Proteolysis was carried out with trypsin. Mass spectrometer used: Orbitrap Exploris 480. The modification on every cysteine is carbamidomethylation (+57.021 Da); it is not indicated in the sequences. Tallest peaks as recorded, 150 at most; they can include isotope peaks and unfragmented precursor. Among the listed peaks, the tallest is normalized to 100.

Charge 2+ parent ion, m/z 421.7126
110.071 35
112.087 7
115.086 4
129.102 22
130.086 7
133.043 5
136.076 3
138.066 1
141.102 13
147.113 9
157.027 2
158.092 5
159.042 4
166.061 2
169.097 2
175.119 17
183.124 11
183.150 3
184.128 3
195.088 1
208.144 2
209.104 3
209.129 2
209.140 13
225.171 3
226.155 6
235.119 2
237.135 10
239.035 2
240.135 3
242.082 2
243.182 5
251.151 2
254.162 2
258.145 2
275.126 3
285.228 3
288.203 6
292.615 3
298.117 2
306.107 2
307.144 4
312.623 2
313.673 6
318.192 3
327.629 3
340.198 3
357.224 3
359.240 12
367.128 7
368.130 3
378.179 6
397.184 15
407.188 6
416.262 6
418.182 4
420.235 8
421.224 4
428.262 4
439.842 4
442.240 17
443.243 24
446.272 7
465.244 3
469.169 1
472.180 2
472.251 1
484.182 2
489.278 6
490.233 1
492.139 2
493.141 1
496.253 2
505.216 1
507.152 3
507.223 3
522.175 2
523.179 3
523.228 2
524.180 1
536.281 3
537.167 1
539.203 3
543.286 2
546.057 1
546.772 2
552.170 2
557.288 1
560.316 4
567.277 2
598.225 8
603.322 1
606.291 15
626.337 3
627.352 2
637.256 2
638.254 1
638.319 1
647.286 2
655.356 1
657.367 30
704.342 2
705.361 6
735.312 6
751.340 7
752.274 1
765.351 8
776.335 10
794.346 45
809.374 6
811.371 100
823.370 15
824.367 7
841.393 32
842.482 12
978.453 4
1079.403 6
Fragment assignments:
m/z 147.113: y1 +K
m/z 307.144: y2 +C
m/z 378.179: y3 +A
m/z 507.223: y4 +E
m/z 606.291: y5 +V
m/z 705.361: y6 +V
m/z 237.135: b2 +HV
m/z 465.244: b4 +VE
m/z 536.281: b5 +A
m/z 129.102: y1-H2O
m/z 130.086: y1-NH3
m/z 318.192: b3-H2O
m/z 209.140: a2
m/z 110.071: H immonium
m/z 133.043: C(cam) immonium
Best match: HVVEACK, 0.95
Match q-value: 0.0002; Observed mass: 841.411 Da; Order taken from the database: none